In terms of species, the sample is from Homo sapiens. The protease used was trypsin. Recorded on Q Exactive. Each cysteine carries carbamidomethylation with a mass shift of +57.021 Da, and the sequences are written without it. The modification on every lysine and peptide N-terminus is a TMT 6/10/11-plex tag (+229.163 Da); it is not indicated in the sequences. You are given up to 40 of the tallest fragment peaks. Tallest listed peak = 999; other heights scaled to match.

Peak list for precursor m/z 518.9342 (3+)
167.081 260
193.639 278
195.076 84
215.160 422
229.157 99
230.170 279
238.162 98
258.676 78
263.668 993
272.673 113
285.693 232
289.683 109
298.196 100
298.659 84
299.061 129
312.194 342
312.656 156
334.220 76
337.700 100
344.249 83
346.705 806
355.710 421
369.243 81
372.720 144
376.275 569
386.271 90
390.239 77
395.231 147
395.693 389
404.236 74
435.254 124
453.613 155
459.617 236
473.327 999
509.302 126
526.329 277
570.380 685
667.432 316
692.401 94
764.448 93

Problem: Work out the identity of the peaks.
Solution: 376.28 [y1], 473.33 [y2], 570.38 [y3], 285.69 [y3^2], 667.43 [y4], 334.22 [y4^2], 386.27 [b1], 193.64 [b1^2], 229.16 [b2^2], 312.66 [b3^2], 526.33 [b3-H3PO4], 263.67 [b3-H3PO4^2], 312.19 [b4-H3PO4^2], 395.69 [b5-H3PO4^2], 230.17 [tag ion]

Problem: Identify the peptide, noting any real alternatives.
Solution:
  RAS(+79.97)PS(+79.97)PPPK | 99%

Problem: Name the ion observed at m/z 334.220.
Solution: The signal at m/z 334.220 is annotated y4^2: the last 4 residues (PPPK), charge 2+.